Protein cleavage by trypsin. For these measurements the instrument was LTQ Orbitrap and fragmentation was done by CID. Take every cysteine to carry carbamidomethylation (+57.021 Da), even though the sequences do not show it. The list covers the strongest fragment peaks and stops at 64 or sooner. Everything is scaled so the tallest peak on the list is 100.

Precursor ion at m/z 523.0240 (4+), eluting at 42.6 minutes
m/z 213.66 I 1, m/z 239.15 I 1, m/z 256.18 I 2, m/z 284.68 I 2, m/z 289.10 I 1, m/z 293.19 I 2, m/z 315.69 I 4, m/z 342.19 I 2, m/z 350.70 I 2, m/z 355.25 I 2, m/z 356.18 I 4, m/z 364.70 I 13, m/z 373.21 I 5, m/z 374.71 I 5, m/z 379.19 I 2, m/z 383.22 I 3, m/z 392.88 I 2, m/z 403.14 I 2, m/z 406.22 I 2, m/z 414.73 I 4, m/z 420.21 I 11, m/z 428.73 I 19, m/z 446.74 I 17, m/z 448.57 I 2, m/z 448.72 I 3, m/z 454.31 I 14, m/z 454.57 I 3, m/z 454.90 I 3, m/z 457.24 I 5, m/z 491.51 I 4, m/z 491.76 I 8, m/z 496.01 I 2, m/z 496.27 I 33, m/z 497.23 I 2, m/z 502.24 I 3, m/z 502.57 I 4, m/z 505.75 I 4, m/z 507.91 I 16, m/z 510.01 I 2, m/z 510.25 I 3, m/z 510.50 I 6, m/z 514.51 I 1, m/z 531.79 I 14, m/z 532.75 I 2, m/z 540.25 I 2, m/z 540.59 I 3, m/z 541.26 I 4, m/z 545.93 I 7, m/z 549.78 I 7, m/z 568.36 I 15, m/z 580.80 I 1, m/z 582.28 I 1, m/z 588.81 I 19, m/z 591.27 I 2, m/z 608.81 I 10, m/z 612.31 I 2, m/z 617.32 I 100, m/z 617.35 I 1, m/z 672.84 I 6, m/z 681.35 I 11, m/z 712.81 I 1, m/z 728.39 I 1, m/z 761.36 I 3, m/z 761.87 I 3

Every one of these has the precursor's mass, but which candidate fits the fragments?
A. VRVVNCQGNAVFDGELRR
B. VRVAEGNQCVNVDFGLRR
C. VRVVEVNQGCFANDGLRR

Answer: A

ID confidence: 0.99
Assignments: y11^2 617.32 | y8^2 496.27 | y10^2 588.81 | b7^2 428.73 | y7^2 446.74 | y13^3 507.91 | b5 568.36 | b4 454.31 | y9^2 531.79 | b6^2 364.70 | y12^2 681.35 | b7-NH3^2 420.21 | y11-NH3^2 608.81 | b10^2 549.78 | y14^3 545.93 | b8^2 457.24 | b9-NH3^2 505.75 | b10-NH3^2 541.26 | y5^2 315.69 | b6-NH3^2 356.18 | y13^2 M+1 761.87 | y13^2 761.36 | b8-NH3^2 448.72 | y12^3 M+1 454.90 | y12^3 454.57 | int(NCQ) 403.14 | b5^2 284.68 | y10^3 392.88 | b3 355.25 | b2 256.18 | b2-NH3 239.15 | int(CQ) 289.10 | b6 728.39